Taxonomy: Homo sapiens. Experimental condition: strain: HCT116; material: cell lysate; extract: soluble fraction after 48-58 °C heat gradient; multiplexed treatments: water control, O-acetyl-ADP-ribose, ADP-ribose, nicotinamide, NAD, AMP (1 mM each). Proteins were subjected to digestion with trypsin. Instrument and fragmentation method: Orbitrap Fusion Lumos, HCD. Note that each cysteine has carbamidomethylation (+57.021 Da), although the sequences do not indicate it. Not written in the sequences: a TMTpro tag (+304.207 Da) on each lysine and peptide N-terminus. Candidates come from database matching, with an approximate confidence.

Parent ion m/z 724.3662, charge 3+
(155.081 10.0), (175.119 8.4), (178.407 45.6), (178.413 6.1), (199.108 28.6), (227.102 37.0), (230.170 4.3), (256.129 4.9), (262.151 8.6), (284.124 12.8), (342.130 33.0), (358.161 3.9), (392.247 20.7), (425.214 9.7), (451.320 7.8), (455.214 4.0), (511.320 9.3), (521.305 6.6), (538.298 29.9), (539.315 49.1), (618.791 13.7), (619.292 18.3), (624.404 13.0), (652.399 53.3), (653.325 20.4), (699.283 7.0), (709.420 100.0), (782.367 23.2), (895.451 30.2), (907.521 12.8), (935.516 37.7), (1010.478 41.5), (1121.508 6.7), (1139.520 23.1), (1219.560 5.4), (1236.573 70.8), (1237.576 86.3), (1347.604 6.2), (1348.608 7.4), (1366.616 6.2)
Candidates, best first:
1. SFLGPEPEDLEDLYSR: near certain
Formula: C91[13C]7H148N20[15N]2O33; Monoisotopic mass: 2170.0755 Da; Error: +0.6 ppm; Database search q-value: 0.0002; Protein: 26S proteasome regulatory subunit 6B (PSMC4, P43686); Residues: 28-43; Termini: one end was not made by the enzyme; Residues the ladder does not order: P5-E6
Interpreted peaks: internal GP 155.081; y1+ 175.119; internal PE-CO 199.108; internal PE 227.102; y2+ 262.151; internal GPE 284.124; internal PED 342.130; internal EDL 358.161; b1+ 392.247; y3+ 425.214; internal PEDL 455.214; a2+ 511.320; b2-H2O+ 521.305; y4+ 538.298; b2+ 539.315; y10++ 618.791; y10++ 13C 619.292; a3+ 624.404; b3+ 652.399; y5+ 653.325; internal PEDLED 699.283; b4+ 709.420; y6+ 782.367; y7+ 895.451; a6+ 907.521; b6+ 935.516; y8+ 1010.478; y9-H2O+ 1121.508; y9+ 1139.520; y10+ 1236.573; y10+ 13C 1237.576; y11-H2O+ 1347.604; y11-H2O+ 13C 1348.608